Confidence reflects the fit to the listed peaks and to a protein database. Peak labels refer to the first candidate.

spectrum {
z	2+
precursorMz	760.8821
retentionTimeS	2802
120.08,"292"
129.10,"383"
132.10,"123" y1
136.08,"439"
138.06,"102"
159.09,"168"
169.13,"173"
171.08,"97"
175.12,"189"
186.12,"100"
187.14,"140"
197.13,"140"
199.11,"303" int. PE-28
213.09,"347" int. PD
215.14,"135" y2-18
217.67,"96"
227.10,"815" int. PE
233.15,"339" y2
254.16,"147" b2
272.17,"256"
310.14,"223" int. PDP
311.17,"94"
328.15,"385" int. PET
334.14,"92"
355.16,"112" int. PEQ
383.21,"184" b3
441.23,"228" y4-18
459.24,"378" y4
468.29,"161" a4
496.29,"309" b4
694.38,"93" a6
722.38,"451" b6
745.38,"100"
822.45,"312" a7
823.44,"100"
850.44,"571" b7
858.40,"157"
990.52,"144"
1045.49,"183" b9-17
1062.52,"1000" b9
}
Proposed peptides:
- RPELPEQPDPETL: 0.99
Error: -1.4 ppm
Bonds covered: 8 of 12
Observed mass: 1519.750 Da
Termini: one end was not made by the enzyme
Order not fixed by the main ion series: R1-P2, P5-E6, P8-D9, P10-E11

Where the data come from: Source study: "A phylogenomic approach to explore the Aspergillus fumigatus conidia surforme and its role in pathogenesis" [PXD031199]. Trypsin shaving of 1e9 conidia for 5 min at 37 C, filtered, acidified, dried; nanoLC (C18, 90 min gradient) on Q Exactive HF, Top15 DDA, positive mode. The sample: material: conidial surface peptides (trypsin shaving); medium: potato dextrose agar. Proteins were subjected to digestion with trypsin. Instrument: Q Exactive HF.